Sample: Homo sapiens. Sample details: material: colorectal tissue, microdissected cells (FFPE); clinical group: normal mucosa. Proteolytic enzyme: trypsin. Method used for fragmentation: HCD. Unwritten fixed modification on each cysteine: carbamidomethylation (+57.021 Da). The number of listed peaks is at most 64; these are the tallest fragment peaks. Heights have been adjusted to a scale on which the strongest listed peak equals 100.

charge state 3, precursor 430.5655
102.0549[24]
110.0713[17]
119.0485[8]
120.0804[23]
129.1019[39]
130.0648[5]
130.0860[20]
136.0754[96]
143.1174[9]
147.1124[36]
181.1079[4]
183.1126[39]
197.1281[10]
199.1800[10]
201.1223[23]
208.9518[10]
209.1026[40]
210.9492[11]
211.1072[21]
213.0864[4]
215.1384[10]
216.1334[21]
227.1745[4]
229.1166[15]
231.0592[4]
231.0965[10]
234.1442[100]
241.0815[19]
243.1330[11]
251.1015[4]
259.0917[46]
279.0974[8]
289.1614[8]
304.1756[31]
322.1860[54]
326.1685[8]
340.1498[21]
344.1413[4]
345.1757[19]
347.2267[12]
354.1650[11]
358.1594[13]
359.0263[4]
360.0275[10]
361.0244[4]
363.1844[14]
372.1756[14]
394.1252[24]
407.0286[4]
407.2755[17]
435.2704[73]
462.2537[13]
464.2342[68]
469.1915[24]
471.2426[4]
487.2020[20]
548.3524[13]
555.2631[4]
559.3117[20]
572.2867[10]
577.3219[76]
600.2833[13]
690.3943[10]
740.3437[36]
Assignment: EVEELILTESK, 99%
Formula: C56H96N12O22 | Mass error: -1.2 ppm | Intensity explained: 57% | Source protein: Apoptosis inhibitor 5 (API5, Q9BZZ5) | Protein positions: 170-180 | Observed mass: 1288.675 Da | Stretches of unproven order: E1-V2
Marked peaks:
102.0549[24] "a(1)"
110.0713[17] "?"
119.0485[8] "?"
120.0804[23] "?"
129.1019[39] "y(1)-H2O"
130.0648[5] "?"
130.0860[20] "y(1)-NH3"
136.0754[96] "?"
143.1174[9] "?"
147.1124[36] "y(1)"
181.1079[4] "?"
183.1126[39] "?"
197.1281[10] "internal LT-H2O"
199.1800[10] "internal LI-CO"
201.1223[23] "a(2)"
208.9518[10] "?"
209.1026[40] "?"
210.9492[11] "?"
211.1072[21] "b(2)-H2O"
213.0864[4] "internal TE-H2O"
215.1384[10] "internal LT"
216.1334[21] "y(2)-H2O"
227.1745[4] "internal LI"
229.1166[15] "b(2)"
231.0592[4] "?"
231.0965[10] "internal TE"
234.1442[100] "y(2)"
241.0815[19] "internal EE-H2O"
243.1330[11] "internal EL"
251.1015[4] "?"
259.0917[46] "internal EE"
279.0974[8] "?"
289.1614[8] "y(5)²⁺"
304.1756[31] "?"
322.1860[54] "?"
326.1685[8] "?"
340.1498[21] "b(3)-H2O"
344.1413[4] "?"
345.1757[19] "y(3)-H2O"
347.2267[12] "?"
354.1650[11] "internal EEL-H2O"
358.1594[13] "b(3)"
359.0263[4] "?"
360.0275[10] "?"
361.0244[4] "?"
363.1844[14] "y(3)"
372.1756[14] "internal EEL"
394.1252[24] "?"
407.0286[4] "?"
407.2755[17] "?"
435.2704[73] "?"
462.2537[13] "?"
464.2342[68] "y(4)"
469.1915[24] "b(4)-H2O"
471.2426[4] "internal VEEL"
487.2020[20] "b(4)"
548.3524[13] "?"
555.2631[4] "?"
559.3117[20] "y(5)-H2O"
572.2867[10] "a(5)"
577.3219[76] "y(5)"
600.2833[13] "b(5)"
690.3943[10] "y(6)"
740.3437[36] "?"